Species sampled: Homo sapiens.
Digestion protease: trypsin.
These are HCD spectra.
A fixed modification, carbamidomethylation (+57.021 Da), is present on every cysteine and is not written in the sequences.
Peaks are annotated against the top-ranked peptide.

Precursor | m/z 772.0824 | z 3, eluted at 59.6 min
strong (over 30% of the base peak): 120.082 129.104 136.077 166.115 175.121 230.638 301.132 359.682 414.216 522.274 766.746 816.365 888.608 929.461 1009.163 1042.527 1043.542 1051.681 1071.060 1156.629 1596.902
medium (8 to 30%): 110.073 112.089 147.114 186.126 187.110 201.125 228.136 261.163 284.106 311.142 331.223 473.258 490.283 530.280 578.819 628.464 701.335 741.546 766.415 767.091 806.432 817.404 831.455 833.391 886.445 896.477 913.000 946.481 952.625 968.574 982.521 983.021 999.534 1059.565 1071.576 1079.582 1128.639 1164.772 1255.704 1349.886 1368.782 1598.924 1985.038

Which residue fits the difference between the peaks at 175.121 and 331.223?
The two peaks differ by 156.102; this matches arginine (R), residue mass 156.101.

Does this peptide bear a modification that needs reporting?
Modifications to report: none.

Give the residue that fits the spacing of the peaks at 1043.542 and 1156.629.
Subtraction gives 113.087, which matches the residue mass of leucine or isoleucine (L/I) (113.084).

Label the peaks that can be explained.
175.121 → y1
331.223 → y2
166.115 → y2²⁺
230.638 → y3²⁺
359.682 → y5²⁺
833.391 → y6
530.280 → y8²⁺
831.455 → y13²⁺
490.283 → b4
1043.542 → b8
522.274 → b8²⁺
1156.629 → b9
578.819 → b9²⁺
1255.704 → b10
1368.782 → b11
1596.902 → b13
701.335 → y5-NH3
816.365 → y6-NH3
1042.527 → y8-NH3
982.521 → y15-NH3²⁺
473.258 → b4-NH3
1128.639 → a9
766.415 → parent-NH3³⁺
187.110 → internal-SV
228.136 → internal-LN
112.089 → imm R-NH3
120.082 → imm F
136.077 → imm Y
766.746 → parent-NH3³⁺ iso1
983.021 → y15-NH3²⁺ iso1

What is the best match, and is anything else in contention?
FSVRYYLNLVLIDEEERR
Estimated confidence: 99%